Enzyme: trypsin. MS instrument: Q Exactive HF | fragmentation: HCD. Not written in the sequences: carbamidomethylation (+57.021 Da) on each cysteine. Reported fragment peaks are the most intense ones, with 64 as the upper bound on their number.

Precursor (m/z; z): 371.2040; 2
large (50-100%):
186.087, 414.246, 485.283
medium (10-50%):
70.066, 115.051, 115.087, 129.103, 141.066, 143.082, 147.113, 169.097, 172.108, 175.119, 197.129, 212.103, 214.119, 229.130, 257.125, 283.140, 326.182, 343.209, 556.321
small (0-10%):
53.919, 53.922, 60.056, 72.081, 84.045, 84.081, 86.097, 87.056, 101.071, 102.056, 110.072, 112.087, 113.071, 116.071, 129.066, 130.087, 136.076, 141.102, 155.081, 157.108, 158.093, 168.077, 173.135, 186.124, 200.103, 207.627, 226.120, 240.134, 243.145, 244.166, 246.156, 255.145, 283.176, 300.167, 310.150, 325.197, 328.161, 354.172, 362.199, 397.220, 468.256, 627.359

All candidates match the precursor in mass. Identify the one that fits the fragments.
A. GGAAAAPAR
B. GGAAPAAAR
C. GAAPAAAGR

A, i.e. GGAAAAPAR. Totals of matched b and y ions: 13 for A, 10 for B and 3 for C.

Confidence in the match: 99%
Peak assignments:
175.12  y1 +R
246.16  y2 +A
343.21  y3 +P
414.25  y4 +A
207.63  y4^2+
485.28  y5 +A
243.15  y5^2+
556.32  y6 +A
627.36  y7 +A
115.05  b2 +GG
186.09  b3 +A
257.13  b4 +A
328.16  b5 +A
157.11  y1-H2O
229.13  y2-NH3
325.20  y3-H2O
326.18  y3-NH3
397.22  y4-NH3
468.26  y5-NH3
168.08  b3-H2O
310.15  b5-H2O
87.06  a2
158.09  a3
300.17  a5
362.20  precursor-H2O^2+
101.07  internal GA-CO
115.09  internal AA-CO
129.07  internal GA
141.10  internal AP-CO
143.08  internal AA
169.10  internal AP
200.10  internal GAA
214.12  internal AAA
240.13  internal AAP
70.07  imm(P)
112.09  imm(R-NH3)